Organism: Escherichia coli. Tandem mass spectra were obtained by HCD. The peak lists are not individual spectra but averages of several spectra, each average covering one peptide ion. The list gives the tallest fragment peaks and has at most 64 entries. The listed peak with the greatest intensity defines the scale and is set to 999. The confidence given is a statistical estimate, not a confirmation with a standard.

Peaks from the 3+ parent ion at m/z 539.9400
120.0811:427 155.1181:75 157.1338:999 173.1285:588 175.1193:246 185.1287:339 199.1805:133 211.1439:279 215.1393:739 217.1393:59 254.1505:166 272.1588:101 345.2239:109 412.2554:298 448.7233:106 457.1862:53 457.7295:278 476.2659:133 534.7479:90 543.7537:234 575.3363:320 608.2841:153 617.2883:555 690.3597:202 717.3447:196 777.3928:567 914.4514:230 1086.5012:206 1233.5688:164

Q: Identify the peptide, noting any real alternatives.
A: ALSIFGDHSDVMAVR
Match confidence: confident
Could also be: nothing close

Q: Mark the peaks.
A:
mz,ion
157.1338,a2
777.3928,y7
617.2883,y11 2+
120.0811,immonium F
185.1287,b2
575.3363,y5
457.7295,y8 2+
175.1193,y1
543.7537,y10 2+
914.4514,y8
1086.5012,y10
690.3597,y6
717.3447,y13 2+
254.1505,b3-H2O
1233.5688,y11
608.2841,y11-H2O 2+
476.2659,y4
345.2239,y3
448.7233,y8-H2O 2+
272.1588,b3
534.7479,y10-H2O 2+
457.1862,internal-FGDH